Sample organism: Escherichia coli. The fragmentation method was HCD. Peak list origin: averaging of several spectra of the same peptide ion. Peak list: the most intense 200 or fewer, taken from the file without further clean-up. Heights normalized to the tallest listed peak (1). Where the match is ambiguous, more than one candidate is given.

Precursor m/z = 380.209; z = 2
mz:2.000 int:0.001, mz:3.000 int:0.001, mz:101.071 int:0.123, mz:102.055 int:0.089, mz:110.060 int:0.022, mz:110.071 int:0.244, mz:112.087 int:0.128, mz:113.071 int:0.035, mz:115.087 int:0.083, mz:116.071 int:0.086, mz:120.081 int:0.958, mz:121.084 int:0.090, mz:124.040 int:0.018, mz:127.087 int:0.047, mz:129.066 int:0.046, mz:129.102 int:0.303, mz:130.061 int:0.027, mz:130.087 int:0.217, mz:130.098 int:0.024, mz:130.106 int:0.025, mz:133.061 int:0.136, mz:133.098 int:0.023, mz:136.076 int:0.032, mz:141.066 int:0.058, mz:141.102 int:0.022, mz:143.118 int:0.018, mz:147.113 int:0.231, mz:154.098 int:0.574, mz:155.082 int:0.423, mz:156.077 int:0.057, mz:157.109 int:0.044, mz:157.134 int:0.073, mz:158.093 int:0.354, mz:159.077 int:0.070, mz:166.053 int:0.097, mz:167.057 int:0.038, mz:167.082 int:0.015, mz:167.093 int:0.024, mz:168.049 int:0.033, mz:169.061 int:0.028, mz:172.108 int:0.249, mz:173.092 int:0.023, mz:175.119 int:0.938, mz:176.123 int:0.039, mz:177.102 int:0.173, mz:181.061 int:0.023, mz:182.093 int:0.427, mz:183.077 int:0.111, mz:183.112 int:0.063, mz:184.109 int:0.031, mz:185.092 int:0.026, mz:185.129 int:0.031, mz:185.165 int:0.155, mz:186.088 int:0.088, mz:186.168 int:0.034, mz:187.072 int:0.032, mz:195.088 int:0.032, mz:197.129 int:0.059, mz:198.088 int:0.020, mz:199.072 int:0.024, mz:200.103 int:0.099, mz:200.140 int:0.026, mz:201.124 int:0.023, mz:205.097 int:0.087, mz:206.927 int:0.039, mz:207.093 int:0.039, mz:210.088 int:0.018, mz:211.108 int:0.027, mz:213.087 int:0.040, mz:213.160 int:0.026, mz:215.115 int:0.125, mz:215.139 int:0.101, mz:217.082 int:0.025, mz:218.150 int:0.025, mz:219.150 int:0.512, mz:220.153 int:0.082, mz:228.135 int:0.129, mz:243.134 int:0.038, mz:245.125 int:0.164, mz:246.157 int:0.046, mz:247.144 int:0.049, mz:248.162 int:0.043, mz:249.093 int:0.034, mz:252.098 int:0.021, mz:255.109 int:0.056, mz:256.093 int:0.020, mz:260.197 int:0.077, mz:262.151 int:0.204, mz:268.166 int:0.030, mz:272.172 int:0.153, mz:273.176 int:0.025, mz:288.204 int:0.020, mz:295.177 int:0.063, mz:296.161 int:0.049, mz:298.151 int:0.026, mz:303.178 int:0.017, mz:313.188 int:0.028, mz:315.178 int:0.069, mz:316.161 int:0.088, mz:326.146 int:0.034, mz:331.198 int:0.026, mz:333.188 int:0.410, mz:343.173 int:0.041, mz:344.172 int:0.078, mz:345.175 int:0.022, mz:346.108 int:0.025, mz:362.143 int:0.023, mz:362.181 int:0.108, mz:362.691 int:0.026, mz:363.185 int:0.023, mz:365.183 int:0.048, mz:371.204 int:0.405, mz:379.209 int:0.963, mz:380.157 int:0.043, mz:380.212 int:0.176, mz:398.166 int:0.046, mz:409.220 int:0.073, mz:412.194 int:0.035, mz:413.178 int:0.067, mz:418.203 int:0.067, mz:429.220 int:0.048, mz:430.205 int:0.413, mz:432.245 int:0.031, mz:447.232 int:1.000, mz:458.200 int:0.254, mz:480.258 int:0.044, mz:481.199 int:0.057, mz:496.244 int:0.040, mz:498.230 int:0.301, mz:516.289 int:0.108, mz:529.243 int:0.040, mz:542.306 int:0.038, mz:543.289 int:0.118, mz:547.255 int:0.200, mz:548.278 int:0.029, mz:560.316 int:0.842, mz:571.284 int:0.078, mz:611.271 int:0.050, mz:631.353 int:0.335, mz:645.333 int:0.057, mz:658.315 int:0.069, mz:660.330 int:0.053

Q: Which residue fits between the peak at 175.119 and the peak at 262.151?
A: The peaks are 87.032 apart, matching serine (S) with residue mass 87.032.

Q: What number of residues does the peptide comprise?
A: It has 7 residues.

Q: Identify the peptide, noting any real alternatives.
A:
1. QALNASR (very strong)

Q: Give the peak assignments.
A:
m/z 101.071: a1
m/z 112.087: imm. R-NH3
m/z 141.066: internal AS-H2O
m/z 157.109: y1-H2O
m/z 157.134: internal AL-CO
m/z 158.093: y1-NH3
m/z 159.077: internal AS
m/z 172.108: a2
m/z 175.119: y1
m/z 176.123: y1 M+1
m/z 182.093: b2-H2O
m/z 183.077: b2-NH3
m/z 185.129: internal AL
m/z 186.088: internal NA
m/z 200.103: b2
m/z 200.140: internal LN-CO
m/z 215.115: y4-H2O++
m/z 228.135: internal LN
m/z 245.125: y2-NH3
m/z 262.151: y2
m/z 295.177: b3-H2O
m/z 296.161: b3-NH3
m/z 313.188: b3
m/z 315.178: y3-H2O
m/z 316.161: y3-NH3
m/z 333.188: y3
m/z 371.204: precursor-H2O++
m/z 380.212: precursor++
m/z 409.220: b4-H2O
m/z 429.220: y4-H2O
m/z 430.205: y4-NH3
m/z 447.232: y4
m/z 480.258: b5-H2O
m/z 542.306: y5-H2O
m/z 543.289: y5-NH3
m/z 560.316: y5
m/z 631.353: y6

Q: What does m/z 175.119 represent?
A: m/z: 175.119 | Ion: y1 | Description: the last residue (R), charge 1+

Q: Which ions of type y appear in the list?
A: y1, y2, y3, y4, y5 and y6.